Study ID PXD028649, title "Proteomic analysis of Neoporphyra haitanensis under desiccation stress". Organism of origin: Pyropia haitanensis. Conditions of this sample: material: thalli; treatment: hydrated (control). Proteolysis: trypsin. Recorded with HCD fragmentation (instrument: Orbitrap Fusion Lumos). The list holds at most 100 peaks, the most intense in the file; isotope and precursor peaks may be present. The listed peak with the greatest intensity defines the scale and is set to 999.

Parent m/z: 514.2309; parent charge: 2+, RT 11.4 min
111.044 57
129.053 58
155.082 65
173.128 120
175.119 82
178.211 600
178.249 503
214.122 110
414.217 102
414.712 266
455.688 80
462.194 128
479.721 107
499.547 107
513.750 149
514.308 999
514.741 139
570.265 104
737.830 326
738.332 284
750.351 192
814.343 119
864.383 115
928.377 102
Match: VNDETFM[Oxidation]R - confident
Mods: oxidation on M7 | Molecular formula: C42H66N12O16S | Precursor mass error: +3.1 ppm | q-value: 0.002 | From protein: Uncharacterized protein (I4F81_010497, A0ACC3CD36) | Residues the ladder does not order: D3-E4, T5-M7
Fragment ions: y1+ (175.119), y4+ (570.265), y6+ (814.343), y7+ (928.377), b2+ (214.122), y7-CH4SO+ (864.383), y7-H2O++ (455.688)